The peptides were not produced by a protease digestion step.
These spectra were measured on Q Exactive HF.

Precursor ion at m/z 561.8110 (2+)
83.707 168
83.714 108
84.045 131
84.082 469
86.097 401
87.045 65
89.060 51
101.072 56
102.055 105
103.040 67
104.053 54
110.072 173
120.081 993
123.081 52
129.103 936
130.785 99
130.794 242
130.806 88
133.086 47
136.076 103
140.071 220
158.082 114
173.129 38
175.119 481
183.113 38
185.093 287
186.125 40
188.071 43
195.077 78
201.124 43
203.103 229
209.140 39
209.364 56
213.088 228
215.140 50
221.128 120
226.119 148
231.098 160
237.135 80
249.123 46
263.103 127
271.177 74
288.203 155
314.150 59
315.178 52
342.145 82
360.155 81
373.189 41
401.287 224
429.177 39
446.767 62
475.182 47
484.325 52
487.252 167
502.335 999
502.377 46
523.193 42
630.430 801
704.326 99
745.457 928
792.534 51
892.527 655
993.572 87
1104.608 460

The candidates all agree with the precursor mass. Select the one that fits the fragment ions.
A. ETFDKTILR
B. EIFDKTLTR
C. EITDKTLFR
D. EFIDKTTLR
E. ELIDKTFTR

A, peptide ETFDKTILR. The b and y ion matches total 10 for A, 2 for B, 2 for C, 3 for D and 2 for E.

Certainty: 0.99
Labelled peaks: 175.119 is y1; 288.203 is y2; 401.287 is y3; 502.335 is y4; 630.430 is y5; 745.457 is y6; 892.527 is y7; 446.767 is y7++; 993.572 is y8; 231.098 is b2; 271.177 is y2-NH3; 484.325 is y4-H2O; 213.088 is b2-H2O; 360.155 is b3-H2O; 475.182 is b4-H2O; 704.326 is b6-H2O; 102.055 is a1; 203.103 is a2; 215.140 is internal-TI; 221.128 is internal-TF-CO; 249.123 is internal-TF; 263.103 is internal-FD; 84.045 is immonium E-H2O; 84.082 is immonium K-NH3; 86.097 is immonium L/I; 120.081 is immonium F